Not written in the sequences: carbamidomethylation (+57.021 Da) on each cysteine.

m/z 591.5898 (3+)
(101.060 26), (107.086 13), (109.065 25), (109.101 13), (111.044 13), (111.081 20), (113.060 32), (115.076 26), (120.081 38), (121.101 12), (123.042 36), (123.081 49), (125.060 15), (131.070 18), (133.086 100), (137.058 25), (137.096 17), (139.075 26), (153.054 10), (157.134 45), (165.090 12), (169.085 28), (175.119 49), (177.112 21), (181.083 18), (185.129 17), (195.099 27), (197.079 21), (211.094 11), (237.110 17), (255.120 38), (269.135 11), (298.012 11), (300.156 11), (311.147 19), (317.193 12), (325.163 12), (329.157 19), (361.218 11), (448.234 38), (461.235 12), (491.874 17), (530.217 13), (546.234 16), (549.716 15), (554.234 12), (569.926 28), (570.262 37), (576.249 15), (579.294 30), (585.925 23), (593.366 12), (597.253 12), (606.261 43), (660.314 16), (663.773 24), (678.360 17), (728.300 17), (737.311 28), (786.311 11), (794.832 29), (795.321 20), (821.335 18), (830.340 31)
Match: IADFDLSNQAPDMAAR with a calcium ion in place of two protons (+37.947 Da); the site is not settled, probability 90%
What each peak is:
(101.060 26) ?, (107.086 13) ?, (109.065 25) ?, (109.101 13) ?, (111.044 13) ?, (111.081 20) ?, (113.060 32) ?, (115.076 26) ?, (120.081 38) immonium F, (121.101 12) ?, (123.042 36) ?, (123.081 49) ?, (125.060 15) ?, (131.070 18) ?, (133.086 100) ?, (137.058 25) ?, (137.096 17) ?, (139.075 26) ?, (153.054 10) ?, (157.134 45) a2, (165.090 12) ?, (169.085 28) ?, (175.119 49) y1, (177.112 21) ?, (181.083 18) ?, (185.129 17) b2, (195.099 27) ?, (197.079 21) ?, (211.094 11) ?, (237.110 17) ?, (255.120 38) ?, (269.135 11) ?, (298.012 11) ?, (300.156 11) b3, (311.147 19) ?, (317.193 12) y3, (325.163 12) ?, (329.157 19) ?, (361.218 11) ?, (448.234 38) y4, (461.235 12) ?, (491.874 17) y13+++, (530.217 13) y14+++, (546.234 16) ?, (549.716 15) y10++, (554.234 12) ?, (569.926 28) ?, (570.262 37) ?, (576.249 15) ?, (579.294 30) ?, (585.925 23) ?, (593.366 12) ?, (597.253 12) y11-H2O++, (606.261 43) y11++, (660.314 16) ?, (663.773 24) y12++, (678.360 17) ?, (728.300 17) y13-H2O++, (737.311 28) y13++, (786.311 11) y14-NH3++, (794.832 29) y14++, (795.321 20) ?, (821.335 18) y15-H2O++, (830.340 31) y15++

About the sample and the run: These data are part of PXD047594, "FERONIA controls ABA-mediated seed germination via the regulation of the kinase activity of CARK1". Source organism: Arabidopsis thaliana. Conditions of this sample: material: immunoprecipitated protein; extract: immunoprecipitation, tryptic digest. The protease used was trypsin. Setup: Q Exactive HF, HCD.